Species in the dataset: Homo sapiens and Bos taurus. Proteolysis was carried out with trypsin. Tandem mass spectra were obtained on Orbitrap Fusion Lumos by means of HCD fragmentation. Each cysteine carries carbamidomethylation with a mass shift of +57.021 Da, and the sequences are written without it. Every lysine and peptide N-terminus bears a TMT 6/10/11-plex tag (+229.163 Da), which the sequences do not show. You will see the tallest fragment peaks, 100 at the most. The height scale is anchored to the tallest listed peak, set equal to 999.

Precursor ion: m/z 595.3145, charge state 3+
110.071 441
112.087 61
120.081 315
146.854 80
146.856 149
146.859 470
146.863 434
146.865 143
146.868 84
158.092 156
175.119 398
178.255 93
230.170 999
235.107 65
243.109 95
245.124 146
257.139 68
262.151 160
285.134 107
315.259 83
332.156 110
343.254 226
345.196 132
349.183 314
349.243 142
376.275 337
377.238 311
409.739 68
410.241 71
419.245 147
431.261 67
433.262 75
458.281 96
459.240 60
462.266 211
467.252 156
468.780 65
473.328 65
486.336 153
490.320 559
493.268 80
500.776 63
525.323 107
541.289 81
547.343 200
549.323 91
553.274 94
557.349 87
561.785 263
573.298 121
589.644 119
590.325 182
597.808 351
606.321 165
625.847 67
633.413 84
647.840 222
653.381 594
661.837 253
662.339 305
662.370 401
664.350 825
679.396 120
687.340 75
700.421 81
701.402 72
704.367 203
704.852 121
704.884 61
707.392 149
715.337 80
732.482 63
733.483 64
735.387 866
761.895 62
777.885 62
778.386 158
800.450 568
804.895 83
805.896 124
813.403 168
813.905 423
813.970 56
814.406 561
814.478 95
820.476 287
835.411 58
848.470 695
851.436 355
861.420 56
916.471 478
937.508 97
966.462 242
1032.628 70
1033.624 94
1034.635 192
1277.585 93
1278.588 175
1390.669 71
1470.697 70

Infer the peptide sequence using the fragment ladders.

Precursor record: m/z 595.3145 | charge 3+ | neutral mass 1782.922 Da.

From the C-terminus, the y series, with water plus one proton (19.018) as its origin:
y1 175.119: +156.101 = R
y2 262.151: +87.032 = S
y3 349.183: +87.032 = S
y4 462.266: +113.083 = L/I
y5 590.325: +128.059 = Q
y6 704.367: +114.042 = N
y7 851.436: +147.069 = F
y8 966.462: +115.026 = D
Remaining mass between the last y ion and MH+: 817.47 = a gap (residues unknown)

For the b series, read from the N-terminus and start from a proton (1.007):
b1 377.238: +376.231 = F with the terminal +229.16
b2 490.320: +113.082 = L/I
b3 547.343: +57.023 = G
b4 662.370: +115.027 = D

The complement of y 966.462 lies 156.10 from b 662.370: R

The matching peptide is FLGDRDFNQLSSR; 1782.922 Da is its calculated mass. Caveat: nothing in these steps tells L from I.

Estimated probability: 99%
Annotated peaks: 112.087 imm. R-17; 120.081 imm. F; 158.092 y1-17; 175.119 y1; 230.170 cleaved tag; 245.124 y2-17; 262.151 y2; 332.156 y3-17; 349.183 y3; 349.243 a1; 377.238 b1; 409.739 b5(2+); 410.241 b5(2+) M+1; 462.266 y4; 467.252 b6(2+); 490.320 b2; 547.343 b3; 553.274 y9-17(2+); 561.785 y9(2+); 573.298 y5-17; 589.644 prec-17(3+); 590.325 y5; 597.808 b8(2+); 661.837 b9(2+); 662.339 b9(2+) M+1; 662.370 b4; 687.340 y6-17; 704.367 y6; 761.895 b11(2+); 851.436 y7; 916.471 b6-17; 966.462 y8; 1277.585 y11-17; 1390.669 y12-17